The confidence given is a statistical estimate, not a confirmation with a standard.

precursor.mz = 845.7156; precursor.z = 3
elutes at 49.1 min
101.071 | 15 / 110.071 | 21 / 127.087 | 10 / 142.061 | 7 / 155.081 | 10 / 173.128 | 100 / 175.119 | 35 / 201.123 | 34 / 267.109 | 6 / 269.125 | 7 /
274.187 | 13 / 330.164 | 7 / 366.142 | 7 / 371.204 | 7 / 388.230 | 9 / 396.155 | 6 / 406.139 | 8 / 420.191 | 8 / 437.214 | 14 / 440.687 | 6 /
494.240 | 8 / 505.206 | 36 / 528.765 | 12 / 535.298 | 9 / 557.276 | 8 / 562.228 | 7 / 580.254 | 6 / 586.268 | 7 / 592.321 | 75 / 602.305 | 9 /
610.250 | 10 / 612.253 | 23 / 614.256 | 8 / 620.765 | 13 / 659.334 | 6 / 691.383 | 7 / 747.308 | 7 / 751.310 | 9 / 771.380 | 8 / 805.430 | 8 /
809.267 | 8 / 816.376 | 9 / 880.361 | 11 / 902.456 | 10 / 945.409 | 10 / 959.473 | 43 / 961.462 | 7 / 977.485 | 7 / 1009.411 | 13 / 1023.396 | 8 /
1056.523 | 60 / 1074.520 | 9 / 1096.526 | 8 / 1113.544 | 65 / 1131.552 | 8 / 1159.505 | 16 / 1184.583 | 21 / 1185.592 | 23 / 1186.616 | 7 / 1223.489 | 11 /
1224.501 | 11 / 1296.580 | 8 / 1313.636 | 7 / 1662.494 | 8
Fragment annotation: none made
Sequence: not identified

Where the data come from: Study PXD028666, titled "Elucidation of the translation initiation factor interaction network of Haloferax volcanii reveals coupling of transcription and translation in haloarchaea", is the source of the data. The origin of the sample is Haloferax volcanii. Recorded for this sample: material: cytoplasmic extract, nickel affinity eluate; extract: His6-tag co-affinity isolation, tryptic digest. The digestion used trypsin. Acquisition: HCD on LTQ Orbitrap Velos.